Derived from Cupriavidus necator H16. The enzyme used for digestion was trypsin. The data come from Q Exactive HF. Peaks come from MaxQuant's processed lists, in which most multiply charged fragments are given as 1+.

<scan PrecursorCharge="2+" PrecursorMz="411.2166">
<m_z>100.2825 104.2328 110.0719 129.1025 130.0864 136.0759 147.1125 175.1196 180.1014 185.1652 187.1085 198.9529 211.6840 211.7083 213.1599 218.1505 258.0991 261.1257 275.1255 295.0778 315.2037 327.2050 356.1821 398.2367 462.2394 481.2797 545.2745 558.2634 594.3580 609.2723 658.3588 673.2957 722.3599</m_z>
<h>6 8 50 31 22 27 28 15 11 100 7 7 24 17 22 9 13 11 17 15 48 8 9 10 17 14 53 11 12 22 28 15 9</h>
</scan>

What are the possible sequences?
VLM[Oxidation]M[Oxidation]PAK
Confidence in the match: 0.99

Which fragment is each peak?
185.17 (a2); 545.27 (y5-CH4SO); 315.20 (y3); 129.10 (y1-H2O); 147.11 (y1); 658.36 (y6-CH4SO); 609.27 (y5); 130.09 (y1-NH3); 213.16 (b2); 462.24 (y4); 218.15 (y2); 722.36 (y6)

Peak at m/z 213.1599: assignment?
m/z 213.1599, ion b2, the first 2 residues (VL), charge 1+.

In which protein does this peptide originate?
Small ribosomal subunit protein uS5 (rpsE, Q0K636), residues 100 to 106.